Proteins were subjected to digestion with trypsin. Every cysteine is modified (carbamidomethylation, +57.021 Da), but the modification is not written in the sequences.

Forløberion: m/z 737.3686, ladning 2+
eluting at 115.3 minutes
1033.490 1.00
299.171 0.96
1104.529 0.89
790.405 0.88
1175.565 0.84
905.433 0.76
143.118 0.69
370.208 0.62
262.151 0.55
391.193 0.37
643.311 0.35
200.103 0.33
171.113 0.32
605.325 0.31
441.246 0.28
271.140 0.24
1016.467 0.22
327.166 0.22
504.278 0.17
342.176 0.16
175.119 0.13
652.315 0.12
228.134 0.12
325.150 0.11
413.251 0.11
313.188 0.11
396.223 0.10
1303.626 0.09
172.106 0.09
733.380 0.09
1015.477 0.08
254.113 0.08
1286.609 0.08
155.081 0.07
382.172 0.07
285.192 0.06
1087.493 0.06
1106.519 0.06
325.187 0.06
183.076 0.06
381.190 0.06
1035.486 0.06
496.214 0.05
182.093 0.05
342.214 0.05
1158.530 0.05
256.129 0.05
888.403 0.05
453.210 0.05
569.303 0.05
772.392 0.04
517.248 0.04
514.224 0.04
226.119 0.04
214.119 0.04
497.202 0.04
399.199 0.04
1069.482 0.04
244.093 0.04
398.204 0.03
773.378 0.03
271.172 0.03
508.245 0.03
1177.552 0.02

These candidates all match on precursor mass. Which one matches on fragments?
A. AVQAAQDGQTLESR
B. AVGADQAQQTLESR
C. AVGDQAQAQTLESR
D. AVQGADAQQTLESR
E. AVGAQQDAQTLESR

A

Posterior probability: 99%
What each peak is: y9 at 1033.490; b3 at 299.171; y10 at 1104.529; y7 at 790.405; y11 at 1175.565; y8 at 905.433; a2 at 143.118; b4 at 370.208; y2 at 262.151; y3 at 391.193; y12-H2O^2 at 643.311; QA internal at 200.103; b2 at 171.113; y5 at 605.325; b5 at 441.246; QAA internal at 271.140; y9-NH3 at 1016.467; y4 at 504.278; y1 at 175.119; y12^2 at 652.315; VQ internal at 228.134; a5 at 413.251; y12 at 1303.626; QA-CO internal at 172.106; y6 at 733.380; y9-H2O at 1015.477; y10-NH3 at 1087.493; a4 at 342.214; y11-NH3 at 1158.530; y8-NH3 at 888.403; b6 at 569.303; y7-H2O at 772.392; y9^2 at 517.248; QAAQ internal at 399.199; QD internal at 244.093; y7-NH3 at 773.378; y9-H2O^2 at 508.245